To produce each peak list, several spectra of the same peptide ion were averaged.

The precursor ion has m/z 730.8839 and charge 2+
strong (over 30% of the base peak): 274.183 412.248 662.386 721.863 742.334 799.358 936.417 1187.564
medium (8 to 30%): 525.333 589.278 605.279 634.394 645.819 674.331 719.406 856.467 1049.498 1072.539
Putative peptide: LGLQLHGHTDDVR
Match confidence: almost certain, 99%
Intensity explained: 100%
Cleavages seen: 10 of 12
Order not fixed by the main ion series: T9-D10, V12-R13
Annotated peaks: y2 274.18 | y5 605.28 | y6 742.33 | y7 799.36 | y8 936.42 | y9 1049.50 | y10^2+ 589.28 | y11^2+ 645.82 | y12^2+ 674.33 | b4 412.25 | b5 525.33 | b6 662.39 | b7 719.41 | b8 856.47 | b10 1072.54 | b11 1187.56 | a6 634.39 | parent-H2O^2+ 721.86

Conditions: Source organism: Zea mays. Which fragmentation method? CID.